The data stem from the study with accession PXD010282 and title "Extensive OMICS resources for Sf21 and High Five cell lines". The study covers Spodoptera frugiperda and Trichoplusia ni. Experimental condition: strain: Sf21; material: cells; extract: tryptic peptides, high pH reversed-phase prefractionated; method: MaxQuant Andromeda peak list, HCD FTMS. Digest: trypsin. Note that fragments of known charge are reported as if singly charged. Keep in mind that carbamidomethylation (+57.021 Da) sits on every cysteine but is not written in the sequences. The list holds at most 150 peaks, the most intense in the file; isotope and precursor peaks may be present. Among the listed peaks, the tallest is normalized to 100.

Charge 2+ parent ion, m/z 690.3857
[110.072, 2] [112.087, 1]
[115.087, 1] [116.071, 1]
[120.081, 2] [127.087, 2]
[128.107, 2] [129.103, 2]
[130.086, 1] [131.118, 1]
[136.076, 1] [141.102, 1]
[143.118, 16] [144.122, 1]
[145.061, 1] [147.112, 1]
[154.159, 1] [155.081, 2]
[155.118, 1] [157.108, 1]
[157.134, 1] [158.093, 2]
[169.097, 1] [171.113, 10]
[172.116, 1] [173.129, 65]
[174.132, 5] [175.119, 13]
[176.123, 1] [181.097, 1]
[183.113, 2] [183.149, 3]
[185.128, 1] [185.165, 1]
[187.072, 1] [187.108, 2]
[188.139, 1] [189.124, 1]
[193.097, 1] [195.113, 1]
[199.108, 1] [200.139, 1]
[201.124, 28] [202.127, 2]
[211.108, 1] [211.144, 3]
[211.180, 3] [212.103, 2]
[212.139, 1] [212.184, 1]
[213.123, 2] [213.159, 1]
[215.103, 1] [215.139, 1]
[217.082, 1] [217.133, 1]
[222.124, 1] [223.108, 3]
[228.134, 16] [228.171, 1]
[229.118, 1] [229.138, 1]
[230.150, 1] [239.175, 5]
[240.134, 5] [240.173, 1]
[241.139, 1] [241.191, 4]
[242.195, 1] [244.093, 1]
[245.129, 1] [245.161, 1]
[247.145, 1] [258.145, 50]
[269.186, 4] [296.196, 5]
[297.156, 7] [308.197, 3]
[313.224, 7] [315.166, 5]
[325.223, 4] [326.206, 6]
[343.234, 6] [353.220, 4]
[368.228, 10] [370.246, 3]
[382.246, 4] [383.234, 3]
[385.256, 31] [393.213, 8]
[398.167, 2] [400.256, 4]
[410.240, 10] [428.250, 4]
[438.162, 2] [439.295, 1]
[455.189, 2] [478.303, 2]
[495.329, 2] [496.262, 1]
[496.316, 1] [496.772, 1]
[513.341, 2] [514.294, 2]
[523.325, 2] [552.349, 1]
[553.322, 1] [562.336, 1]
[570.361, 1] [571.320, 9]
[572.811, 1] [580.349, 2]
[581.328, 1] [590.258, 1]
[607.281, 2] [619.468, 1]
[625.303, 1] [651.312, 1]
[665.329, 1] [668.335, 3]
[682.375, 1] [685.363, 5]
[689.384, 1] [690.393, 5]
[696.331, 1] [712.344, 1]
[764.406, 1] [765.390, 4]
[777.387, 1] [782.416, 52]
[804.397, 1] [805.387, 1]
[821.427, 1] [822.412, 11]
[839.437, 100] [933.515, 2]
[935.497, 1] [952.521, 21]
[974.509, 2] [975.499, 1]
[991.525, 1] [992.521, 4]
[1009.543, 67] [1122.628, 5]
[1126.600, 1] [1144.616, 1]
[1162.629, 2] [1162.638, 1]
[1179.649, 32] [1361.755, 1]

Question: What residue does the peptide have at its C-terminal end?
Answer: Arginine [R].

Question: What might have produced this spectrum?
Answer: SIGLGLGPNGEPLR (prob. 99%)

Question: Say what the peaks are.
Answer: immonium R-17 112.09 | internal GP-28 127.09 | internal IG-28 143.12 | internal IG-28 M+1 144.12 | internal GP 155.08 | y1-18 157.11 | y1-17 158.09 | internal IG 171.11 | internal IG M+1 172.12 | a2 173.13 | a2 M+1 174.13 | y1 175.12 | y1 M+1 176.12 | b2-18 183.11 | internal PL-28 183.15 | internal GE 187.07 | b2 201.12 | b2 M+1 202.13 | internal PL 211.14 | internal PN 212.10 | internal GLG 228.13 | internal GLG M+1 229.14 | a3 230.15 | b3-18 240.13 | b3-18 M+1 241.14 | b3 258.15 | b4-18 353.22 | y3-17 368.23 | y3 385.26 | internal PNGE 398.17 | a5 400.26 | b5-18 410.24 | b5 428.25 | y4 514.29 | b6-18 523.33 | y5 571.32 | b7-18 580.35 | y12-18^2 581.33 | y6-17 668.34 | y6 685.36 | y7-18 764.41 | y7-17 765.39 | y7 782.42 | y8-18 821.43 | y8-17 822.41 | y8 839.44 | y9-17 935.50 | y9 952.52 | y10-18 991.53 | y10-17 992.52 | y10 1009.54 | y11 1122.63 | y12-17 1162.63 | y12 1179.65